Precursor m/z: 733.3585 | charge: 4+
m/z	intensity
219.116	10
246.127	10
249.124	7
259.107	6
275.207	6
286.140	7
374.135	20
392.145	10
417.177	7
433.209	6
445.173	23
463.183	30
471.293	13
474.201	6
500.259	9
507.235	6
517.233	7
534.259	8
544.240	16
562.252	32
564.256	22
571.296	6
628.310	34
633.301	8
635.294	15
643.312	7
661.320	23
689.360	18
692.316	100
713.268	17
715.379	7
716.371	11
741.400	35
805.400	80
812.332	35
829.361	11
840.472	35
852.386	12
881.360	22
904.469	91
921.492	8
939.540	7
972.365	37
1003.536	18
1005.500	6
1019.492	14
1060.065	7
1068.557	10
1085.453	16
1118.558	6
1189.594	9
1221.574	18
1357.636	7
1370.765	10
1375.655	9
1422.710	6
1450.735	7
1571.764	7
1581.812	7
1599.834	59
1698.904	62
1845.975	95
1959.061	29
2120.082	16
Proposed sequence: TAHGC[+57.0215]EGVC[+57.0215]IFVNDDGSRPVLEELKK, 90%
PTMs: carbamidomethylation on C5 and carbamidomethylation on C9
Theoretical neutral mass: 2929.4062 Da
Precursor mass error: -0.5 ppm
Intensity explained: 29%
Bonds covered: 8 of 25
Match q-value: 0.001
Precursor neutral mass: 2929.405 Da
Fragment ions:
275.207: y2
1370.765: y12
1599.834: y14
1698.904: y15
1845.975: y16
1959.061: y17
713.268: b7
812.332: b8
972.365: b9
1085.453: b10
1581.812: y14-H2O
286.140: int EGV

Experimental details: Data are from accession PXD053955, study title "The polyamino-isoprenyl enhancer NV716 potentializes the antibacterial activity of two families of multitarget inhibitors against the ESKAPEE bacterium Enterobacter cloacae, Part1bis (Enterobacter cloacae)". Biological source: Enterobacter cloacae. Recorded for this sample: strain: ATCC 23355; material: cell lysate; extract: streptavidin enrichment of click-labelled proteins. For digestion, trypsin was used. Instrument of acquisition: Q Exactive Plus. The peak lists were processed by MaxQuant, which moves fragments of known charge to their 1+ m/z.